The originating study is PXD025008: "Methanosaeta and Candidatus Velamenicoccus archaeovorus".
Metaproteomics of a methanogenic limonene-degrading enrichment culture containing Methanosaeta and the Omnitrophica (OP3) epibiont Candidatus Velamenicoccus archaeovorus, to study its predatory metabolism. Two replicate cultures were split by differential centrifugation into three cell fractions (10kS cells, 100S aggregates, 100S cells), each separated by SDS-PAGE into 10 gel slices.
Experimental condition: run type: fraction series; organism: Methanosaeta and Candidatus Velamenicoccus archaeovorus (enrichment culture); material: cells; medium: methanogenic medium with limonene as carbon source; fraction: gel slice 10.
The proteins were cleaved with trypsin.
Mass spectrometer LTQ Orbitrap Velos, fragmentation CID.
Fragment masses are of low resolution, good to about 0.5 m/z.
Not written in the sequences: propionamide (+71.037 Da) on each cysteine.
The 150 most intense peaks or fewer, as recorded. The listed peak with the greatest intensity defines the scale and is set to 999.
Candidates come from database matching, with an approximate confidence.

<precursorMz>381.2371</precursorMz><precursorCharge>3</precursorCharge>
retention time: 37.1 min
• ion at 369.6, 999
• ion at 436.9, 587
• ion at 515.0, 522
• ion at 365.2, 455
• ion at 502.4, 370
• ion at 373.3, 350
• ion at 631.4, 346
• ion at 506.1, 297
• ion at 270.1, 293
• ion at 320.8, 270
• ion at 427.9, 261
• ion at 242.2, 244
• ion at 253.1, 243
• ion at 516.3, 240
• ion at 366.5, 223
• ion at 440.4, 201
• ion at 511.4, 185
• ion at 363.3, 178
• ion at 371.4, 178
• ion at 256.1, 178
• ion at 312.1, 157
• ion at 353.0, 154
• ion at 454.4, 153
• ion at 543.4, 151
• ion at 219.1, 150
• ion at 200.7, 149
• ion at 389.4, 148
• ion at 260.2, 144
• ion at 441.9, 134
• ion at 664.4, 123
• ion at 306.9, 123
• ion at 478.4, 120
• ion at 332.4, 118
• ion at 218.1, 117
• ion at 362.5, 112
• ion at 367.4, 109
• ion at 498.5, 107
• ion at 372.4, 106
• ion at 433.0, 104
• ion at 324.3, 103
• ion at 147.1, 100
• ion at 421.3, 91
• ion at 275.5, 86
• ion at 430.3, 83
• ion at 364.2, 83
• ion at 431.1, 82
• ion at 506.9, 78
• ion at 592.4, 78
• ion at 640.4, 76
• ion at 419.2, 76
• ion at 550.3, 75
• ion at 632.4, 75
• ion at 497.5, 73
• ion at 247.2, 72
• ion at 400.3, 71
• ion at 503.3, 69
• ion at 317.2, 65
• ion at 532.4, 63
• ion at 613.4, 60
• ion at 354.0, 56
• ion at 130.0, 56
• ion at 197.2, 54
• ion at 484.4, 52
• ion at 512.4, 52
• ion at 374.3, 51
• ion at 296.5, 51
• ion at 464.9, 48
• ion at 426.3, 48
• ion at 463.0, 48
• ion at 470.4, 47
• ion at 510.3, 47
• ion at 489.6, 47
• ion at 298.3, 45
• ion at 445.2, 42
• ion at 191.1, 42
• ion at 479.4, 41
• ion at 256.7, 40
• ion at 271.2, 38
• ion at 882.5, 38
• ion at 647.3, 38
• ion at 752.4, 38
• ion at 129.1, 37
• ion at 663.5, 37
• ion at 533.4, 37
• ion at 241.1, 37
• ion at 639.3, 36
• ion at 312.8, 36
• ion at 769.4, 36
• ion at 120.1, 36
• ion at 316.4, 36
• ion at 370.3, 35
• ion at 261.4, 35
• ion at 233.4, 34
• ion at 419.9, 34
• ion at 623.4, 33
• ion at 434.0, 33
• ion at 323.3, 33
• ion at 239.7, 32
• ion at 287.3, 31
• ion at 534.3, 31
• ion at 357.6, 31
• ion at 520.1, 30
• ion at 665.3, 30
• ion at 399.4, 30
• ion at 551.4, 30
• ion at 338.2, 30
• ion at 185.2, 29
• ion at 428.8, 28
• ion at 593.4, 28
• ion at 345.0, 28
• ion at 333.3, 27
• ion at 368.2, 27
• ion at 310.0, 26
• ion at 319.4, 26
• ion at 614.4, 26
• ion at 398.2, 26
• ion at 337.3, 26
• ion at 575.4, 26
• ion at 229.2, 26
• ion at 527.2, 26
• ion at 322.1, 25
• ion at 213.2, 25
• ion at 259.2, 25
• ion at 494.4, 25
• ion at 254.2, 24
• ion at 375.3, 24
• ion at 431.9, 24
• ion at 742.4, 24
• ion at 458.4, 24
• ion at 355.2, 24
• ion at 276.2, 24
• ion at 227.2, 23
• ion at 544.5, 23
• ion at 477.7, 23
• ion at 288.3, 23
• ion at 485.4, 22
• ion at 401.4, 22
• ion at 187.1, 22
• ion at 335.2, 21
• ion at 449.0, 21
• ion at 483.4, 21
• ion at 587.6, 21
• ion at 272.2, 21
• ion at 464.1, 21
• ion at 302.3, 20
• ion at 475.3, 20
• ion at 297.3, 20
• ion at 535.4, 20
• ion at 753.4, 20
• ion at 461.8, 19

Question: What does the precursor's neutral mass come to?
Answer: From (m/z − 1.00728) × 3 we get 1140.689 Da.

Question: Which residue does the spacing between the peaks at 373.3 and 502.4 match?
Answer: The peaks are 129.1 apart, matching glutamate (E) with residue mass 129.0.

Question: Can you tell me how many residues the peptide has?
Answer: The peptide has 9 residues.

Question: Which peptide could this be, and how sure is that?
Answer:
- IRLQEELLK | 0.99

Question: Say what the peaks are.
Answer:
147.1	y1
260.2	y2
373.3	y3
502.4	y4
631.4	y5
436.9	y7(2+)
515.0	y8(2+)
270.1	b2
511.4	b4
256.1	b4(2+)
640.4	b5
320.8	b5(2+)
769.4	b6
882.5	b7
441.9	b7(2+)
498.5	b8(2+)
371.4	y6-18(2+)
427.9	y7-18(2+)
365.2	b3-18
433.0	b7-18(2+)
242.2	a2 or y2-18
374.3	y3 isotope
503.3	y4 isotope
512.4	b4 isotope
632.4	y5 isotope

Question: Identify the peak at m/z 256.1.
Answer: Identity of m/z 256.1: b4(2+) - the first 4 residues (IRLQ), charge 2+.

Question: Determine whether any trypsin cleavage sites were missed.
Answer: 1; cleavage was missed after R2.

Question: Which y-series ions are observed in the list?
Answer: y1, y2, y3, y4, y5, y7 and y8.